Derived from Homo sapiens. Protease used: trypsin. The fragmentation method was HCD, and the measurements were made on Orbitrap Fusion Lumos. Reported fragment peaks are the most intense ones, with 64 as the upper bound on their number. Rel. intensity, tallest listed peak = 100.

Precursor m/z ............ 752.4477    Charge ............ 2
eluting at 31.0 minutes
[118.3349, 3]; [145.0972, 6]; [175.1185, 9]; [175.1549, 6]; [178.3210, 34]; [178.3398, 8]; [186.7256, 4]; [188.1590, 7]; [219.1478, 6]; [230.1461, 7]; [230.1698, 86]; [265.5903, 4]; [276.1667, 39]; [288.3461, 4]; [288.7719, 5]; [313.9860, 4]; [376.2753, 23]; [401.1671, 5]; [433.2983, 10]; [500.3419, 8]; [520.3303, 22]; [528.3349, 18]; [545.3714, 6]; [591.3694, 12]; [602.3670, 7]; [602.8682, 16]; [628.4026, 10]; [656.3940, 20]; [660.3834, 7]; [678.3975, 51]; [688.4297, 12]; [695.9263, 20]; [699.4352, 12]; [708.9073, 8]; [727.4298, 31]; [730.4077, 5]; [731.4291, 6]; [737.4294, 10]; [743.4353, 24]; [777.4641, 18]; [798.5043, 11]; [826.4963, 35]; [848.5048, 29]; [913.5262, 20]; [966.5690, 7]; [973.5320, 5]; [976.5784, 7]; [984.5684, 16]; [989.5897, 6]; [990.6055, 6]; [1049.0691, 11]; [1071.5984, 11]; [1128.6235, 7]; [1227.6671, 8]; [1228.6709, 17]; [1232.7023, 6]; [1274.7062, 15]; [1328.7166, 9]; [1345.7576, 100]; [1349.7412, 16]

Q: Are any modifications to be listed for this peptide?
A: Yes. Modification list: acetylation on the N-terminus, a TMT 6/10/11-plex tag on K3 and a TMT 6/10/11-plex tag on K11.

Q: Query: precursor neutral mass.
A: The calculation (m/z − 1.00728) × 2 returns 1502.881 Da.

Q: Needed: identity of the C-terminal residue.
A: It is lysine (K).

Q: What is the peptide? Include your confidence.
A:
  (+42.01)-AGK(+229.16)QAVSASGK(+229.16), 99%

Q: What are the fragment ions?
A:
230.1698  cleaved tag
376.2753  y1
433.2983  y2
500.3419  a3
520.3303  y3
528.3349  b3
591.3694  y4
628.4026  a4
656.3940  b4
660.3834  y5-H2O
678.3975  y5
695.9263  y10(2+)
699.4352  a5
727.4298  b5
777.4641  y6
798.5043  a6
826.4963  b6
848.5048  y7
913.5262  b7
984.5684  b8
1071.5984  b9
1128.6235  b10

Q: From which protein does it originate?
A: Cytochrome b-c1 complex subunit 7 (UQCRB, P14927), residues 2 to 12.

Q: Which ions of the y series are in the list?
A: y1, y2, y3, y4, y5, y6, y7 and y10.

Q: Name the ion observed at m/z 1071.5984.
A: The ion b9 accounts for m/z 1071.5984: the first 9 residues (AGKQAVSAS), charge 1+.

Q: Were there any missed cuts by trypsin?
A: missed=1; after K3.